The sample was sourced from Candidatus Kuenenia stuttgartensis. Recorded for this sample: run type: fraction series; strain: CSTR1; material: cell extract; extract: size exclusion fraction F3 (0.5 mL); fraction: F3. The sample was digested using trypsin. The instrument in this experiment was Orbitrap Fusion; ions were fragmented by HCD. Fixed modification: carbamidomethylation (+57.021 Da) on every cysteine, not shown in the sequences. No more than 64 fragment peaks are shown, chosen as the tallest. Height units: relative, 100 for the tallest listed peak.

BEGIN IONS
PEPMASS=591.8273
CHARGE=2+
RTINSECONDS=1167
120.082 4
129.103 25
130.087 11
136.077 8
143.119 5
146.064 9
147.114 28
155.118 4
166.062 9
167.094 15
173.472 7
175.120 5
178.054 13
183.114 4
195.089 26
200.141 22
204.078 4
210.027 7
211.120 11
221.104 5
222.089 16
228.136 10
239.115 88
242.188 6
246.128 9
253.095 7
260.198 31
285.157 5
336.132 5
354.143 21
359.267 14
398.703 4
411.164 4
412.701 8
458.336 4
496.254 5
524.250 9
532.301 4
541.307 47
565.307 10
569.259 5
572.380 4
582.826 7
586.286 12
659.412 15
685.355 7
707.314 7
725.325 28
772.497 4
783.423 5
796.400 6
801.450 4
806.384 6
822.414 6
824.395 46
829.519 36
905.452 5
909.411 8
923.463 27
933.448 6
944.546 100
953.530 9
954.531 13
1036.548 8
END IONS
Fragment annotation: y1-H2O 129.103, y1-NH3 130.087, y1 147.114, a2 211.120, b2-H2O 221.104, b2 239.115, y2-H2O 242.188, int(HD) 253.095, y2 260.198, b3-H2O 336.132, b3 354.143, y3 359.267, b4 411.164, b8(2+) 412.701, y4 458.336, a5 496.254, b5 524.250, y10-H2O(2+) 532.301, y10(2+) 541.307, y5 572.380, p-H2O(2+) 582.826, y6 659.412, b7-H2O 707.314, b7 725.325, y7 772.497, a8 796.400, b8-H2O 806.384, b8 824.395, y8 829.519, b9-H2O 905.452, b9 923.463, y9 944.546, b10 1036.548
Ranking:
- THDGLSNVVLK	99%
Monoisotopic mass: 1181.6404 Da
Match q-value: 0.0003
Precursor neutral mass: 1181.640 Da